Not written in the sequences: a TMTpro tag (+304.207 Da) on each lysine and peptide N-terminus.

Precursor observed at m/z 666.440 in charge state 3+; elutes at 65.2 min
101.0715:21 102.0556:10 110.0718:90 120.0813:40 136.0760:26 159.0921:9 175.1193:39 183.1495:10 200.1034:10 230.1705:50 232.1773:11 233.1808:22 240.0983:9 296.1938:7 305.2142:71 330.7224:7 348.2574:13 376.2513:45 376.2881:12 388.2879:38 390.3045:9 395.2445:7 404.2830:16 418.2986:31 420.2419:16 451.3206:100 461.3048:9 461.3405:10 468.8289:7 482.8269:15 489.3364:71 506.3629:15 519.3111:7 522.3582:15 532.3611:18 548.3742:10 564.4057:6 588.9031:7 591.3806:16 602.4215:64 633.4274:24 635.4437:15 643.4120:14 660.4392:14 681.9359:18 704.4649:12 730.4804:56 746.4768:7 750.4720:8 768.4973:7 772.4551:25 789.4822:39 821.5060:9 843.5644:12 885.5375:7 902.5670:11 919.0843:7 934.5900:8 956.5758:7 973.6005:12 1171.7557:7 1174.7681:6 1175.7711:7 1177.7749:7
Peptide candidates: {"VKQVLADIAK": 0.99}
Mods: only the fixed ones
Formula: C73[13C]21H164N16[15N]6O23
Matched intensity: 26%
Bond coverage: 8 of 9
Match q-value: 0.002
Source protein: La-related protein 7 (Larp7, Q05CL8)
Protein positions: 25-34
Protein's organism: Mus musculus
Neutral mass: 1996.298 Da
Fragment annotation: y1 451.3206 | y2 522.3582 | y3 635.4437 | y4 750.4720 | y5 821.5060 | y6 934.5900 | b1 404.2830 | b3 2+ 482.8269 | b4 2+ 532.3611 | b5 2+ 588.9031 | b7 2+ 681.9359 | a1 376.2881 | precursor-H2O 3+ 660.4392 | imm(Q) 101.0715 | intact tag 305.2142

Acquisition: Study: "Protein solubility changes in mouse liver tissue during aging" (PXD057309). The material is from Mus musculus. Sample conditions: run type: fraction series; material: liver; fraction: 15. The protease used was trypsin. Mass spectrometer Orbitrap Exploris 480, fragmentation HCD.